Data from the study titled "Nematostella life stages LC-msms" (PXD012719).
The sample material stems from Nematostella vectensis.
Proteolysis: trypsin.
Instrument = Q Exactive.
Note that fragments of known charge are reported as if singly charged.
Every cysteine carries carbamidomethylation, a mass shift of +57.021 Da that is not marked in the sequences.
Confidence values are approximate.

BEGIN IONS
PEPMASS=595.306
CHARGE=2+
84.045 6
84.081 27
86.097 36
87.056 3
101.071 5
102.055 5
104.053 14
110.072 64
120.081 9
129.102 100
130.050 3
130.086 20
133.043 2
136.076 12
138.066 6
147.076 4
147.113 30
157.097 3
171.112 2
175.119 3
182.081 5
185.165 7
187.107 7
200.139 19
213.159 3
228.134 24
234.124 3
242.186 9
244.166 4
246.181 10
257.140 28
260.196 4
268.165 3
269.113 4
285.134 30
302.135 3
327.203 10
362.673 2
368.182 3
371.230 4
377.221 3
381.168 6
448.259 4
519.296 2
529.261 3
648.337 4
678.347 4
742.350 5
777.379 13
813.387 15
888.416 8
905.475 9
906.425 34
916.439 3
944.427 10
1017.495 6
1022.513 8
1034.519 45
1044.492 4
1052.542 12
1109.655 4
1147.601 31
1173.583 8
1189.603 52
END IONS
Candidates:
1. HFNITEAMVK, secure
Calculated monoisotopic mass: 1188.5961 Da
Matched intensity: 67%
Protein's organism: Nematostella vectensis
Peptide ends: one end was not made by the enzyme
Order not shown by the fragments: N3-I4, T5-E6
Assigned peaks: 129.102 is y1-H2O, 110.072 is H immonium, 1189.603 is prec, 86.097 is L/I immonium, 285.134 is b2, 147.113 is y1, 257.140 is a2, 84.081 is K-NH3 immonium, 228.134 is internal NI, 130.086 is y1-NH3, 200.139 is internal NI-CO, 813.387 is b7, 104.053 is M immonium, 1052.542 is y9, 944.427 is b8, 246.181 is y2, 905.475 is y8, 120.081 is F immonium, 84.045 is E-H2O immonium, 381.168 is b3-H2O, 742.350 is b6, 102.055 is E immonium, 678.347 is y6, 448.259 is y4, 87.056 is N immonium, 377.221 is y3, 302.135 is internal TEA, 916.439 is a8, 362.673 is b6-H2O²⁺